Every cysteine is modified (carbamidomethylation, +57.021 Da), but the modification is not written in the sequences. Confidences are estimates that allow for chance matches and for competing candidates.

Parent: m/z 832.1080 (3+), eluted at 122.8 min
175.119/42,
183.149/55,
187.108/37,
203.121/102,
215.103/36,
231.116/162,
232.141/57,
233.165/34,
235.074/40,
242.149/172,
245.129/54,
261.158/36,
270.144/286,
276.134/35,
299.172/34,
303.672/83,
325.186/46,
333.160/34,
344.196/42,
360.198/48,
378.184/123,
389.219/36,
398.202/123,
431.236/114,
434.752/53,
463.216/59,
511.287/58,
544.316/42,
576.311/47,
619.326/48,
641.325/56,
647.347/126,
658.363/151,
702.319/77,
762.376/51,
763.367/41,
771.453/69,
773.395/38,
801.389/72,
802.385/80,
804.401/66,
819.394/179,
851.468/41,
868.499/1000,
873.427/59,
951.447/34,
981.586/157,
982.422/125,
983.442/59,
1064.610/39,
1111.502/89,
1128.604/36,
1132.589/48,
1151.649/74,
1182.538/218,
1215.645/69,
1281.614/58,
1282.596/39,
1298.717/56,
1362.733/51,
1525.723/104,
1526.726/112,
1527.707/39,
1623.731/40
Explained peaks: 175.119 y1, 203.121 a2, 231.116 b2, 232.141 y2, 233.165 internal-FL-CO, 235.074 internal-SM(ox), 242.149 internal-LQ, 261.158 internal-FL, 276.134 internal-QF, 299.172 internal-LQG, 325.186 internal-PLN, 360.198 y3, 378.184 b3, 389.219 internal-FLQ, 431.236 y4, 434.752 y8++, 544.316 y5, 619.326 b5, 641.325 y6-NH3, 658.363 y6, 771.453 y7, 804.401 b8, 851.468 y8-NH3, 868.499 y8, 873.427 b9-H2O, 981.586 y9, 1128.604 y10, 1132.589 b11, 1151.649 y11-CH4SO, 1215.645 y11, 1298.717 y12-CH4SO, 1362.733 y12
Leading candidate: VMFLQGGASLQFSM(ox)LPLNLAQGR
Reliability: 90%
Monoisotopic mass: 2493.2872 Da; Error: +6.0 ppm; Explained intensity: 55%; Backbone bonds with an ion: 16 of 22; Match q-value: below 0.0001; Precursor neutral mass: 2493.302 Da; Order not fixed by the main ion series: V1-M2, L4-Q5, G6-A8, S9-Q11

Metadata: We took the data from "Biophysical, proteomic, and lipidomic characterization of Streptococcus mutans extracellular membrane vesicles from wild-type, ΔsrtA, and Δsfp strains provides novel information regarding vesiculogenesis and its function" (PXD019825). The sample was prepared from Streptococcus mutans serotype C. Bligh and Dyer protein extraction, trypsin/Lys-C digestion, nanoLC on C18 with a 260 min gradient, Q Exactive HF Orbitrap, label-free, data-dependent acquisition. Conditions of this sample: material: cytoplasmic membrane; medium: Terleckyj defined medium; genotype: wild type. Digestion was done with trypsin. Acquisition was done on Q Exactive HF.